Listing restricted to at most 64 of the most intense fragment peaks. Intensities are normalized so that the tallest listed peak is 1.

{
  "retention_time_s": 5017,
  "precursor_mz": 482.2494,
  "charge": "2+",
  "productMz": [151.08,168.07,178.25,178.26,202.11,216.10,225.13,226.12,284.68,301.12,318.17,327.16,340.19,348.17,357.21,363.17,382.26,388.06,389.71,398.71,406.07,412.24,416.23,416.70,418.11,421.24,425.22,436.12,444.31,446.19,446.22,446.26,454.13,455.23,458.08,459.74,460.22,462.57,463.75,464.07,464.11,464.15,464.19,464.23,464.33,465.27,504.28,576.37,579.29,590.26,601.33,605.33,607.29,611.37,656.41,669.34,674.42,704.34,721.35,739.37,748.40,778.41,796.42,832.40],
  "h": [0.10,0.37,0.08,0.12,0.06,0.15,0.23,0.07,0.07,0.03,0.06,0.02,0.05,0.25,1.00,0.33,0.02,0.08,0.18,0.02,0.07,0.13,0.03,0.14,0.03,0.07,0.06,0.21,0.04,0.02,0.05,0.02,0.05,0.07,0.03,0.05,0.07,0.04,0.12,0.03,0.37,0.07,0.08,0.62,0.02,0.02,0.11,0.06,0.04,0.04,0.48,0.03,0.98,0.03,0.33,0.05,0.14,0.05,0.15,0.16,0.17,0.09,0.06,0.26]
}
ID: SQFPFPQI
Probability: 0.99
PTMs: none; Monoisotopic mass: 962.4862 Da; Precursor mass error: -2.0 ppm; Stretches of unproven order: S1-Q2
Marked peaks: b2 at 216.10; internal PQ at 226.12; y3-NH3 at 340.19; y3 at 357.21; b3 at 363.17; b4 at 460.22; y4 at 504.28; a5 at 579.29; b5-NH3 at 590.26; y5 at 601.33; b5 at 607.29; b6 at 704.34; y6 at 748.40; b7 at 832.40

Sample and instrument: Taxon: Homo sapiens. The sample: material: brain tumor tissue; clinical group: medulloblastoma; extract: HLA class I immunoprecipitation (W6/32). These peptides were analyzed without prior protease digestion. These are CID spectra acquired on Orbitrap Fusion Lumos.